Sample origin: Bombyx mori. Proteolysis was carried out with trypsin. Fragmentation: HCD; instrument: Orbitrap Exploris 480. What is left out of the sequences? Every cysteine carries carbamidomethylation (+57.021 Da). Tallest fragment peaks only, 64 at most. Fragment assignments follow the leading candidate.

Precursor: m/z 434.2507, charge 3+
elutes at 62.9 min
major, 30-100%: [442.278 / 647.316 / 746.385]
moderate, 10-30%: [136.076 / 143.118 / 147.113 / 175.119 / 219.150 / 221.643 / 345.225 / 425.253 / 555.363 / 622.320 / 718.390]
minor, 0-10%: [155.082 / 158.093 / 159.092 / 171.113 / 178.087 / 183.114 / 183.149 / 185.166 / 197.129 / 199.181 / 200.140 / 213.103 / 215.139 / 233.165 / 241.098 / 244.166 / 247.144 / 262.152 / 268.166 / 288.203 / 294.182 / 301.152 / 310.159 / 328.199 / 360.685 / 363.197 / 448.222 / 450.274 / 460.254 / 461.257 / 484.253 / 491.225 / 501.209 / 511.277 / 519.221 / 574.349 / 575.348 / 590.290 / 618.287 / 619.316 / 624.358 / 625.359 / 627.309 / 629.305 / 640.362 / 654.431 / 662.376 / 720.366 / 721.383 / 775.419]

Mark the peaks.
[(175.119, "y_1 +R"), (288.203, "y_2 +L"), (345.225, "y_3 +G"), (442.278, "y_4 +P"), (221.643, "y_4++"), (555.363, "y_5 +L"), (654.431, "y_6 +V"), (484.253, "b_6"), (647.316, "b_7 +Y"), (746.385, "b_8 +V"), (158.093, "y_1-NH3"), (328.199, "y_3-NH3"), (425.253, "y_4-NH3"), (629.305, "b_7-H2O"), (718.390, "a_8"), (143.118, "internal-GL-CO"), (155.082, "internal-PG"), (171.113, "internal-GL"), (268.166, "internal-LPG"), (519.221, "internal-PGSGGY"), (136.076, "immonium Y")]

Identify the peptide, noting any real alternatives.
KPGSGGYVLPGLR
Posterior probability: 99%
Runners-up: none in contention

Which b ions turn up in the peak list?
b6, b7 and b8.

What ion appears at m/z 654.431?
At m/z 654.431: y_6, corresponding to the last 6 residues (VLPGLR), charge 1+.